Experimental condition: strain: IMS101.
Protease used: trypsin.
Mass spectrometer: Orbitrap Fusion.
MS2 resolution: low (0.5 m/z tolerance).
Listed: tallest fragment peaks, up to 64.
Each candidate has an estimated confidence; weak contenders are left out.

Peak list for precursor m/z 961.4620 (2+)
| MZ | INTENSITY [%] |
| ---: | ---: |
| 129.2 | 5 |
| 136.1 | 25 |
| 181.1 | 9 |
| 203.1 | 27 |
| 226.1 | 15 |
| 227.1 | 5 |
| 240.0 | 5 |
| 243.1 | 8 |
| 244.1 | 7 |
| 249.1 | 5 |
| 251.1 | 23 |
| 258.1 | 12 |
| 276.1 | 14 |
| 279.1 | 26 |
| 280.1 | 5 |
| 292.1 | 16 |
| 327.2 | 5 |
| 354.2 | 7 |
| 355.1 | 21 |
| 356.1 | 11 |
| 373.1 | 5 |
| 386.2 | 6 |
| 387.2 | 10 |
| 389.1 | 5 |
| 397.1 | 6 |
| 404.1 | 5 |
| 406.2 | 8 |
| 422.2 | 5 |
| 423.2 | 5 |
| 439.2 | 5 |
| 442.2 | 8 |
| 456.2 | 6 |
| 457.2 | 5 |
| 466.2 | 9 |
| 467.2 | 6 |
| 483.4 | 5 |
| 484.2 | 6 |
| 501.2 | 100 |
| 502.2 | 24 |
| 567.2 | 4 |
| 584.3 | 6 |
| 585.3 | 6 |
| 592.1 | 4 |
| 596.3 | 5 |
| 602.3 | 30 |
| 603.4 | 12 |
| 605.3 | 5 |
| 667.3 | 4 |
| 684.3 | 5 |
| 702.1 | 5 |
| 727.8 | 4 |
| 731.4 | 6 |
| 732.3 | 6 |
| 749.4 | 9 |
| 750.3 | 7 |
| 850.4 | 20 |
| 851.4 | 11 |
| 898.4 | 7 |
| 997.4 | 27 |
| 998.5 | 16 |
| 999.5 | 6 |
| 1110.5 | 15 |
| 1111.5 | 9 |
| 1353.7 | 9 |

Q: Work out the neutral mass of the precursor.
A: 1920.909 Da, i.e. (m/z − 1.00728) × 2.

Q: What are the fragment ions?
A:
501.2	y4
602.3	y5
997.4	y8
279.1	b2
136.1	imm Y
502.2	y4 13C
251.1	a2
850.4	y7
998.5	y8 13C
1110.5	y9
276.1	y2
258.1	y2-18
603.4	y5 13C
851.4	y7 13C
387.2	y3-17
1111.5	y9 13C
749.4	y6
442.2	b3
584.3	y5-18
386.2	y3-18
732.3	y6-17
731.4	y6-18
484.2	y4-17
684.3	b5
483.4	y4-18
404.1	y3
667.3	b5-17

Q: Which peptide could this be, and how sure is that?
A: FMYQNQIFTFTPQEK, probability 0.99

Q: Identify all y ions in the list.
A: y2, y3, y4, y5, y6, y7, y8 and y9.

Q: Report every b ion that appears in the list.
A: b2, b3 and b5.

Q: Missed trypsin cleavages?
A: Zero missed sites.